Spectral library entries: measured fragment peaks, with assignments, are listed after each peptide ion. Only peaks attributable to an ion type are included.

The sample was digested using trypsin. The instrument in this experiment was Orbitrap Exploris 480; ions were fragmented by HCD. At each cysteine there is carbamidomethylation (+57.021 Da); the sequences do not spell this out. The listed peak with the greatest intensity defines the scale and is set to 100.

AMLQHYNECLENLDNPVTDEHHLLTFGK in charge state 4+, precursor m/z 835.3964
129.103 | 46 = y1-H2O
133.044 | 39 = immonium C(cam)
136.077 | 14 = immonium Y
147.114 | 20 = y1
175.091 | 42 = a2
200.141 | 15 = int NL-CO
203.087 | 25 = b2
204.135 | 20 = y2
228.136 | 27 = int NL
230.078 | 15 = int DN
243.136 | 14 = int LE
244.095 | 12 = int NE
351.206 | 36 = y3
452.253 | 27 = y4
494.224 | 14 = b8^2
494.728 | 17 = b8^2 M+1
565.339 | 21 = y5
574.238 | 13 = b9^2
581.293 | 13 = b5
649.336 | 26 = y11^2
678.420 | 21 = y6
698.866 | 14 = y12^2
738.401 | 11 = y13-H2O^2
738.893 | 12 = y13-NH3^2
744.358 | 24 = b6
747.396 | 91 = y13^2
747.899 | 100 = y13^2 M+1
804.417 | 25 = y14^2
815.486 | 29 = y7
858.397 | 18 = b7
861.936 | 41 = y15^2
918.469 | 21 = y16^2
952.540 | 16 = y8
966.504 | 12 = y17-H2O^2
975.491 | 17 = y17^2
975.998 | 28 = y17^2 M+1
987.440 | 56 = b8
1031.511 | 16 = y18-NH3^2
1040.021 | 22 = y18^2
1147.473 | 47 = b9
1196.615 | 19 = y10
1297.669 | 31 = y11
1389.613 | 13 = b11
1493.776 | 20 = y13
Confidence: secure

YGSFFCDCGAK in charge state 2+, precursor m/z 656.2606
120.082 | 32 = immonium F
129.103 | 6 = y1-H2O
130.087 | 3 = y1-NH3
133.044 | 3 = immonium C(cam)
136.077 | 100 = immonium Y
145.062 | 3 = int GS
147.114 | 7 = y1
193.098 | 13 = a2
207.114 | 21 = int SF-CO
218.151 | 3 = y2
221.093 | 39 = b2
235.109 | 6 = int SF
267.151 | 6 = int FF-CO
274.120 | 6 = int GSF-H2O
275.173 | 7 = y3
276.067 | 3 = int CD
280.131 | 2 = a3
289.099 | 3 = int CGA
290.115 | 13 = b3-H2O
292.132 | 2 = int GSF
295.146 | 2 = int FF
308.107 | 2 = int FC
308.126 | 18 = b3
333.089 | 2 = int DCG
404.127 | 2 = int DCGA
418.176 | 2 = y4-NH3
423.136 | 4 = int FCD
429.170 | 4 = y7^2
435.205 | 26 = y4
436.099 | 2 = int CDC
437.185 | 3 = b4-H2O
439.200 | 1 = int GSFF
493.121 | 2 = int CDCG
502.704 | 2 = y8^2
537.217 | 1 = y9-H2O^2
550.233 | 17 = y5
565.726 | 2 = y10-H2O^2
692.253 | 1 = y6-H2O
693.240 | 2 = y6-NH3
710.265 | 50 = y6
857.334 | 63 = y7
1004.403 | 18 = y8
1091.436 | 15 = y9
1130.446 | 3 = y10-H2O
1148.457 | 26 = y10
Confidence: secure

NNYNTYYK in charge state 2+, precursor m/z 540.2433
129.103 | 51 = y1-H2O
130.087 | 25 = y1-NH3
136.077 | 100 = immonium Y
147.114 | 56 = y1
201.100 | 14 = a2
212.068 | 37 = b2-NH3
216.099 | 10 = int NT
229.094 | 32 = b2
250.121 | 9 = int NY-CO
278.116 | 12 = int NY
292.168 | 8 = y2-H2O
310.178 | 65 = y2
361.152 | 20 = int YNT-H2O
375.133 | 10 = b3-NH3
379.163 | 19 = int YNT
392.160 | 9 = b3
473.242 | 27 = y3
556.283 | 5 = y4-H2O
574.291 | 36 = y4
670.324 | 5 = y5-H2O
671.310 | 14 = y5-NH3
688.337 | 45 = y5
851.398 | 39 = y6
948.417 | 9 = y7-NH3
965.445 | 6 = y7
Confidence: secure